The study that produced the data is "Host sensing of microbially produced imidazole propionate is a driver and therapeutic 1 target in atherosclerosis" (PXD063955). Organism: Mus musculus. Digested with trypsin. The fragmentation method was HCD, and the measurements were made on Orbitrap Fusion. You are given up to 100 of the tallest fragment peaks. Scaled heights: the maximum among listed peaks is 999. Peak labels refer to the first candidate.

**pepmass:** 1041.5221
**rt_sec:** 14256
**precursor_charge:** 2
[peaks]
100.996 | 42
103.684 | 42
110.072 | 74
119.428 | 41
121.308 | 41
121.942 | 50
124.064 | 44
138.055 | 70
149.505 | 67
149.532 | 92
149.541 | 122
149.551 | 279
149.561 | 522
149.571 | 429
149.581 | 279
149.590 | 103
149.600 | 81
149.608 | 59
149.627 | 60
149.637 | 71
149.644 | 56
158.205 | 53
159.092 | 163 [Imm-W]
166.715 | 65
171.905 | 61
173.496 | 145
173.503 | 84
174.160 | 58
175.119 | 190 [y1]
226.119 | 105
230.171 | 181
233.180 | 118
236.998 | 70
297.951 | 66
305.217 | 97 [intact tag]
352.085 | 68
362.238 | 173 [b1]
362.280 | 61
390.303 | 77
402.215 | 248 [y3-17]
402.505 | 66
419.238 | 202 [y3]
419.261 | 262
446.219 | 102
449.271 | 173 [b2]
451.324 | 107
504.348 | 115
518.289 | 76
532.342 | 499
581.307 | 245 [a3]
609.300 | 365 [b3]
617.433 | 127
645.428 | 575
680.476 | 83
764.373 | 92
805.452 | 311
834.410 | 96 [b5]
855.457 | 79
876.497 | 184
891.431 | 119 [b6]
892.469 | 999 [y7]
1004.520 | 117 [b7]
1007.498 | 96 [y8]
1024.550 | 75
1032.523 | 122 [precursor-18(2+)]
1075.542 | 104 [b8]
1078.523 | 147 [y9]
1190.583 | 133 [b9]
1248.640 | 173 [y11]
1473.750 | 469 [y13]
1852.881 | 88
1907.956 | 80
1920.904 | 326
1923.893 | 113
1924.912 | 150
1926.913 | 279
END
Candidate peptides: {"[TMTpro]-GSC[Carbamidomethyl]PQGLADSSWIPFR": "99%"}
Theoretical neutral mass: 2081.0325 Da; Precursor mass error: -1.4 ppm; Share of listed intensity explained: 37%; Backbone bonds with an ion: 10 of 15; From protein: C-type mannose receptor 2 (Mrc2, Q64449); Protein positions: 1257-1272; Organism: Mus musculus; Precursor neutral mass: 2081.030 Da